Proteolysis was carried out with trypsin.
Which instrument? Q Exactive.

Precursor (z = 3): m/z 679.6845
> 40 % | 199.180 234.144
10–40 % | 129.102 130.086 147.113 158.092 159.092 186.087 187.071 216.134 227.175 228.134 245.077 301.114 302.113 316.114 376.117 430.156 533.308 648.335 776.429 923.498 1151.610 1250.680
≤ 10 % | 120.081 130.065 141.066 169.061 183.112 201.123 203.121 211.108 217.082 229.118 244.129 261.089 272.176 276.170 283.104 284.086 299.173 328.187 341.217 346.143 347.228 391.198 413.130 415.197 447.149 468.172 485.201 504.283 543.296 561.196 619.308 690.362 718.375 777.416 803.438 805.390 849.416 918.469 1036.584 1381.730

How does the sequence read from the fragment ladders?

The 3+ precursor ion, m/z 679.6845, has neutral mass 2036.032 Da.

Stepping through the y ions from the C-terminus, beginning from water plus a proton (19.018):
y1 147.113: +128.095 = K
y2 234.144: +87.031 = S
y3 347.228: +113.084 = L/I
y4 533.308: +186.080 = W
y5 648.335: +115.027 = D
y6 776.429: +128.094 = K
y7 923.498: +147.069 = F
y8 1036.584: +113.086 = L/I
y9 1151.610: +115.026 = D
y10 1250.680: +99.070 = V
y11 1381.730: +131.050 = M
Final y -> MH+: 655.31 = residues left unassigned

From the N-terminus, the b series, with one proton (1.007) as its origin:
b2 227.175: +226.168 = possibly L/I + L/I
b3 341.217: +114.042 = N

Across the two ladders, b 341.217 to the complement of y 1381.730: 315.10 = residues left unassigned

So far the sequence reads [226.168]N[315.10]MVDLFKDWLSK, with masses in place of the unread parts. L stands for leucine or isoleucine, which have the same mass.

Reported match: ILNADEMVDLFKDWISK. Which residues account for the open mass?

The gap of 226.168 is IL, calculated 226.168.
The gap of 315.10 is ADE, calculated 315.107.
Peptide mass: 2036.029 Da (calculated).

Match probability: 99%
Matched peaks: 199.180 a2; 234.144 y2; 186.087 internal-NA; 129.102 y1-H2O; 227.175 b2; 245.077 internal-DE; 158.092 internal-NA-CO; 430.156 internal-NADE; 1151.610 y9; 648.335 y5; 533.308 y4; 316.114 internal-ADE; 147.113 y1; 228.134 internal-LN; 923.498 y7; 301.114 internal-NAD; 376.117 internal-DEM; 776.429 y6; 302.113 internal-DW; 130.086 y1-NH3; 159.092 immonium W; 187.071 internal-AD; 216.134 y2-H2O; 1250.680 y10; 1036.584 y8; 347.228 y3; 346.143 internal-MVD; 120.081 immonium F; 543.296 internal-KDWI; 276.170 internal-FK; 183.112 internal-IS-H2O; 415.197 internal-DWI; 504.283 internal-DLFK; 341.217 b3; 217.082 internal-DE-CO; 261.089 internal-EM; 1381.730 y11; 391.198 internal-FKD; 328.187 internal-VDL; 244.129 internal-KD; 299.173 internal-LNA; 201.123 internal-IS; 229.118 internal-DL